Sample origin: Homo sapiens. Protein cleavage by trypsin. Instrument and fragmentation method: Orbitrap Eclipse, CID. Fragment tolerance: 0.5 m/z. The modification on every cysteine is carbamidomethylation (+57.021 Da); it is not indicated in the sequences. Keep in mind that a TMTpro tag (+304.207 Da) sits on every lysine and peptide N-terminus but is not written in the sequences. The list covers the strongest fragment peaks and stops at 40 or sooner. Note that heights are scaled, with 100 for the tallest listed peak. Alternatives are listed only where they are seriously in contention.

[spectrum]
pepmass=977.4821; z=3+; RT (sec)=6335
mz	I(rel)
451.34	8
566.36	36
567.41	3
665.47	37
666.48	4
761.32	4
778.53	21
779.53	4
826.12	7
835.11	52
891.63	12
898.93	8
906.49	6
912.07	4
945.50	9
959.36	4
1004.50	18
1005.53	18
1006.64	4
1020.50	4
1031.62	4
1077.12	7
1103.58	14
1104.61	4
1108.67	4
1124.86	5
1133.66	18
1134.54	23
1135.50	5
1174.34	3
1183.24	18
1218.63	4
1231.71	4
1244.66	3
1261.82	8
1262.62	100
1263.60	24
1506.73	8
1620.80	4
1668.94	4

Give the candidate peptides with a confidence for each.
NQEDDVEQPFNDSGCLLVDK - near certain, 99%

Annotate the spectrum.
y1 451.34, y2 566.36, y3 665.47, y4 778.53, y5 891.63, y7 1108.67, y12 1668.94, y12 2+ 835.11, y13 2+ 898.93, b5 906.49, b6 1005.53, b7 1134.54, b8 1262.62, b10 1506.73, b11 1620.80, b13 2+ 912.07, b15 2+ 1020.50, b16 2+ 1077.12, b17 2+ 1133.66, b18 2+ 1183.24, y12-H2O 2+ 826.12, b8-H2O 1244.66, b19-H2O 2+ 1231.71, y15-NH3 2+ or y15-H2O 2+ 1004.50, y2 13C 567.41, y3 13C 666.48, y4 13C 779.53, b6 13C 1006.64, b7 13C 1135.50, b8 13C 1263.60

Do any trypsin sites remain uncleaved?
Missed cleavages: none.

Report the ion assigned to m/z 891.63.
Peak at m/z 891.63, assigned y5: the last 5 residues (LLVDK), charge 1+.

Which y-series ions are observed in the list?
y1, y2, y3, y4, y5, y7, y12 and y13.

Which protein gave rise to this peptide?
Claspin (CLSPN, Q9HAW4), residues 193 to 212.